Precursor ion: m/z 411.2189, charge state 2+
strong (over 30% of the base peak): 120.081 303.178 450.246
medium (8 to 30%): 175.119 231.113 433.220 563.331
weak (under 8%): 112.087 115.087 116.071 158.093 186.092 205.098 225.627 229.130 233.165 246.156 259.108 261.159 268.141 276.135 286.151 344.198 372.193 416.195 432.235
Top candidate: (pyro)-QFIFGAR, near certain
Elemental formula: C40H56N10O9; Monoisotopic mass: 820.4232 Da; Error: +0.1 ppm; Share of listed intensity explained: 97%; Bonds covered: 5 of 6; Protein match: Small ribosomal subunit protein uS2 (rpsB, Q9KPV2); Location: 29-35; Organism: Vibrio cholerae; Precursor neutral mass: 820.423 Da; Order not shown by the fragments: Q1-F2
Peak identities: 175.12 is y1 | 246.16 is y2 | 303.18 is y3 | 450.25 is y4 | 225.63 is y4²⁺ | 563.33 is y5 | 259.11 is b2 | 372.19 is b3 | 158.09 is y1-NH3 | 229.13 is y2-NH3 | 286.15 is y3-NH3 | 432.24 is y4-H2O | 433.22 is y4-NH3 | 231.11 is a2 | 344.20 is a3 | 205.10 is int. FG | 233.17 is int. FI-CO | 261.16 is int. FI | 276.14 is int. FGA | 112.09 is Imm-R-NH3 | 120.08 is Imm-F

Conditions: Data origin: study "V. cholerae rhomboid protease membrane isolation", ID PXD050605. Sample: Vibrio cholerae O1 biovar El Tor str. N16961. Experimental condition: strain: N16961; material: membrane fraction; fraction: gel band 10. Protein cleavage by trypsin. Acquisition was done on Orbitrap Fusion Lumos.